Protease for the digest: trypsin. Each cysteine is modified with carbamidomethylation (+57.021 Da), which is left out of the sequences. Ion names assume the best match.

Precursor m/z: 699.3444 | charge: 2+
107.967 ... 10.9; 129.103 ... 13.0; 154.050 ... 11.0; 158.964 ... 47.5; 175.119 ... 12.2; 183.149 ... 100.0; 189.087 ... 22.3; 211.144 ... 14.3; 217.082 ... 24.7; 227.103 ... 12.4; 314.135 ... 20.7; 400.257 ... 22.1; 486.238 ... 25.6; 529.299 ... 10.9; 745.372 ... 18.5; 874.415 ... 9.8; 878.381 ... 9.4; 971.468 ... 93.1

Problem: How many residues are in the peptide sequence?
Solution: The peptide has 13 residues.

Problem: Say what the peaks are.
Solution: [(183.15, "int PI-CO"), (971.47, "y9+"), (486.24, "y9++"), (217.08, "b2+"), (189.09, "a2+"), (400.26, "y4+"), (314.14, "b3+"), (745.37, "y7+"), (211.14, "int PI"), (129.10, "y1-H2O+"), (227.10, "int EP"), (529.30, "y5+"), (874.42, "y8+")]

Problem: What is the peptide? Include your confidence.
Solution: SEPIPETN[Deamidated]EGPVK (confidence 98%)

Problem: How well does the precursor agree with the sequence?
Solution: Error +1.5 ppm vs. calculated m/z 699.3434.

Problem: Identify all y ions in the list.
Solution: y4, y5, y7, y8 and y9.

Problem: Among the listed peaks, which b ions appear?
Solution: b2 and b3.